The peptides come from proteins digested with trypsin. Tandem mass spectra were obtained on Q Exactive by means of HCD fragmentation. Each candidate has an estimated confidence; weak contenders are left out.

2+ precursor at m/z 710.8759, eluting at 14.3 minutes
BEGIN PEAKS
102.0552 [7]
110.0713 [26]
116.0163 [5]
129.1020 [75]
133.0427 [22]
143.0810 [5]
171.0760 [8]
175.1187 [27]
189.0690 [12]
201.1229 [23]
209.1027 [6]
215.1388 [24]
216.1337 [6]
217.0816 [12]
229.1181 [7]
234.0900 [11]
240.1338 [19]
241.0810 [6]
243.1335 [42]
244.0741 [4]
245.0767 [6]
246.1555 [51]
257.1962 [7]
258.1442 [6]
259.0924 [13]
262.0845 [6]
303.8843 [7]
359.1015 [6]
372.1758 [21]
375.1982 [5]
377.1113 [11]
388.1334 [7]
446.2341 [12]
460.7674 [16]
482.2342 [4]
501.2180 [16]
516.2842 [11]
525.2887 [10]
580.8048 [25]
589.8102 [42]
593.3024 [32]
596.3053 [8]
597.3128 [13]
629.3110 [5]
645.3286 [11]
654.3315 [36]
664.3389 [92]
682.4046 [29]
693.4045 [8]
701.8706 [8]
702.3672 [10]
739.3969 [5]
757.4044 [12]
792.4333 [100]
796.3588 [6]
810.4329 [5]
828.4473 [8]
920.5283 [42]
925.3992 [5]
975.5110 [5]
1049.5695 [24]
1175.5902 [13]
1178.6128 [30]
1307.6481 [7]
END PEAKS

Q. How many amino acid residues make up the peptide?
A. It has 12 residues.

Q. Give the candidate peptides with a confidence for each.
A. IEEEKKAFAEAR
Probability correct: 0.99
Competing matches: nothing close

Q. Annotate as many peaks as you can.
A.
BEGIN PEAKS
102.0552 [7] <Imm-E>
110.0713 [26] <?>
116.0163 [5] <?>
129.1020 [75] <?>
133.0427 [22] <?>
143.0810 [5] <?>
171.0760 [8] <?>
175.1187 [27] <y1>
189.0690 [12] <?>
201.1229 [23] <?>
209.1027 [6] <?>
215.1388 [24] <a2>
216.1337 [6] <?>
217.0816 [12] <?>
229.1181 [7] <?>
234.0900 [11] <?>
240.1338 [19] <int EK-H2O>
241.0810 [6] <int EE-H2O>
243.1335 [42] <b2>
244.0741 [4] <?>
245.0767 [6] <?>
246.1555 [51] <y2>
257.1962 [7] <int KK>
258.1442 [6] <int EK>
259.0924 [13] <int EE>
262.0845 [6] <?>
303.8843 [7] <?>
359.1015 [6] <?>
372.1758 [21] <b3>
375.1982 [5] <y3>
377.1113 [11] <?>
388.1334 [7] <int EEE>
446.2341 [12] <y4>
460.7674 [16] <y8 2+>
482.2342 [4] <?>
501.2180 [16] <b4>
516.2842 [11] <y9-H2O 2+>
525.2887 [10] <y9 2+>
580.8048 [25] <y10-H2O 2+>
589.8102 [42] <y10 2+>
593.3024 [32] <y5>
596.3053 [8] <?>
597.3128 [13] <?>
629.3110 [5] <b5>
645.3286 [11] <y11-H2O 2+>
654.3315 [36] <y11 2+>
664.3389 [92] <y6>
682.4046 [29] <?>
693.4045 [8] <?>
701.8706 [8] <parent-H2O 2+>
702.3672 [10] <parent-H2O 2+ iso1>
739.3969 [5] <b6-H2O>
757.4044 [12] <b6>
792.4333 [100] <y7>
796.3588 [6] <?>
810.4329 [5] <b7-H2O>
828.4473 [8] <b7>
920.5283 [42] <y8>
925.3992 [5] <?>
975.5110 [5] <b8>
1049.5695 [24] <y9>
1175.5902 [13] <b10>
1178.6128 [30] <y10>
1307.6481 [7] <y11>
END PEAKS